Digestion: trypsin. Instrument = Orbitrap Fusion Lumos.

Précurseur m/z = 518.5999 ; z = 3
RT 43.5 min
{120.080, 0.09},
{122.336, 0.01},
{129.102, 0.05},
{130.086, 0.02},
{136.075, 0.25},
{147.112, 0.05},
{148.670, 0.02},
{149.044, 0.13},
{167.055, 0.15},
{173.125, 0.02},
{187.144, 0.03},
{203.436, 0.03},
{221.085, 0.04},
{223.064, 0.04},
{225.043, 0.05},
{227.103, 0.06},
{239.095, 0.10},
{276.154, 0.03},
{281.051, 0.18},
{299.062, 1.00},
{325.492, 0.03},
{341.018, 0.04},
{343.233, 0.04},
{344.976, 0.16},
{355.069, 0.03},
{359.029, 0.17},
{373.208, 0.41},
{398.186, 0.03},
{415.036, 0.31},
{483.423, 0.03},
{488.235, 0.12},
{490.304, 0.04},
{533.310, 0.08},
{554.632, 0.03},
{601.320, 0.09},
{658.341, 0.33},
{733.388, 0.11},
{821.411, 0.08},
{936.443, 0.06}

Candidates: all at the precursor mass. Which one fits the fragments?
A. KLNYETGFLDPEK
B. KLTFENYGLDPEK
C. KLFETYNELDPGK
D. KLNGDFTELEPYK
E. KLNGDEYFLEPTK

Choose B, KLTFENYGLDPEK.

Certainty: secure, 99%
Peak assignments: 120.080 is Imm-F, 129.102 is y1-H2O, 130.086 is y1-NH3, 136.075 is Imm-Y, 147.112 is y1, 276.154 is y2, 343.233 is b3, 373.208 is y3, 488.235 is y4, 490.304 is b4, 601.320 is y5, 658.341 is y6, 733.388 is b6, 821.411 is y7, 936.443 is b8-NH3